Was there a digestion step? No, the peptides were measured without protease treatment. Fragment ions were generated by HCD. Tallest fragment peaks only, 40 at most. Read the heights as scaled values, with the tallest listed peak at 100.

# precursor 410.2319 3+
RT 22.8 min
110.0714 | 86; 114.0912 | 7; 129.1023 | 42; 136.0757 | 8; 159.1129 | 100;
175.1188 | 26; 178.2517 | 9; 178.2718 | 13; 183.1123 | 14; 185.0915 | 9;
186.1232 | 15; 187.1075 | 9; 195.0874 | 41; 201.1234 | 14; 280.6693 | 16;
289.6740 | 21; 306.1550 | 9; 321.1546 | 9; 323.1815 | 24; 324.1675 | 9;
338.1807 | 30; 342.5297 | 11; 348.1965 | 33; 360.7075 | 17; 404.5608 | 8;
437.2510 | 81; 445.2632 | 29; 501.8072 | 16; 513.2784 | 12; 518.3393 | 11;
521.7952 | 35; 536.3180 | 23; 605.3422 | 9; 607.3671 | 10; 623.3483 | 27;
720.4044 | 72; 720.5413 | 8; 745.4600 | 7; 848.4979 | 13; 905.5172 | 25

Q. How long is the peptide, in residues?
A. Number of residues: 11.

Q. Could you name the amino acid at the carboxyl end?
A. Arginine, symbol R.

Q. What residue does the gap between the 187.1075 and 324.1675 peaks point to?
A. The gap is 137.0600, which matches histidine (H), residue mass 137.0589.

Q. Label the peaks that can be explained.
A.
175.1188: y1
338.1807: y2
437.2510: y3
536.3180: y4
623.3483: y5
720.4044: y6
360.7075: y6++
848.4979: y7
905.5172: y8
521.7952: y9++
348.1965: y9+++
187.1075: b2
324.1675: b3
321.1546: y2-NH3
605.3422: y5-H2O
513.2784: y9-NH3++
306.1550: b3-H2O
159.1129: a2
404.5608: prec-NH3+++
185.0915: internal-PS
186.1232: internal-GK
195.0874: internal-HG
323.1815: internal-HGK
110.0714: immonium H
136.0757: immonium Y

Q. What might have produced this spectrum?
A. SVHGKPSVVYR (near certain)